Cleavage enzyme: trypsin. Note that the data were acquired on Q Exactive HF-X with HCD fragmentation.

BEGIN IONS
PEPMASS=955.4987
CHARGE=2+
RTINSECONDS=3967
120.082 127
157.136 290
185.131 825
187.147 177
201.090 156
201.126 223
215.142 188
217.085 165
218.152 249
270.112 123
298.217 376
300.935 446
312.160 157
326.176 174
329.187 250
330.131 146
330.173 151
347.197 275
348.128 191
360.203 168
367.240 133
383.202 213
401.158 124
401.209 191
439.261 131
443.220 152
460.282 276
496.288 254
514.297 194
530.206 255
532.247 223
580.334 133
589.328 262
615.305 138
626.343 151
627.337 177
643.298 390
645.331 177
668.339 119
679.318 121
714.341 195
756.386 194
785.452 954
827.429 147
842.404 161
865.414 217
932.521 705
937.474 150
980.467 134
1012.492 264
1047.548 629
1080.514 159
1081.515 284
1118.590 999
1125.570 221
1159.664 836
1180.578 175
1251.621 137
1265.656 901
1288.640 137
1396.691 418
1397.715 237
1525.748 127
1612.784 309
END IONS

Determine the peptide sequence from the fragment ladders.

The 2+ precursor at m/z 955.4987 corresponds to a neutral mass of 1908.983 Da.

y fragments, read from the C-terminus, starting with one water and one proton (19.018):
y2 218.152: +199.134 = maybe A + K; order not shown
y3 347.197: +129.045 = E
y4 460.282: +113.085 = L/I
y5 589.328: +129.046 = E
y7 785.452: +196.124 = maybe P + V; order not shown
y8 932.521: +147.069 = F
y9 1047.548: +115.027 = D
y10 1118.590: +71.042 = A
y11 1265.656: +147.066 = F
y12 1396.691: +131.035 = M
y13 1525.748: +129.057 = E
y14 1612.784: +87.036 = S
Spacing between the final y ion and MH+: 297.21 = a gap that this step does not resolve

The b ladder begins at 1.007 (a proton) and is read from the N-terminus:
b2 185.131: +184.124 = maybe A + L/I; order not shown
b3 298.217: +113.086 = L/I
b5 514.297: +216.080 = maybe D + T, or E + S; order not shown
b6 645.331: +131.034 = M

These singly charged ions give only part of the sequence: <184.124>LSEMFADF<196.124>ELE<199.134>. Any L could be I.

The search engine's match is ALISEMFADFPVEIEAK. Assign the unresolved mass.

184.124 Da is AL, whose residues add up to 184.121.
196.124 Da is PV, whose residues add up to 196.121.
199.134 Da is AK, whose residues add up to 199.132.
Whole peptide: calculated 1908.954 Da, measured 1908.983.

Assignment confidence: almost certain
Annotation: 120.082 Imm-F | 157.136 a2 | 185.131 b2 | 201.090 int. EA | 201.126 y2-17 | 217.085 int. SE | 218.152 y2 | 298.217 b3 | 326.176 int. PVE | 329.187 y3-18 | 330.173 y3-17 | 347.197 y3 | 348.128 int. SEM | 367.240 b4-18 | 439.261 int. PVEI | 443.220 int. EIEA | 460.282 y4 | 496.288 b5-18 | 514.297 b5 | 589.328 y5 | 645.331 b6 | 785.452 y7 | 932.521 y8 | 1047.548 y9 | 1118.590 y10 | 1265.656 y11 | 1396.691 y12 | 1525.748 y13 | 1612.784 y14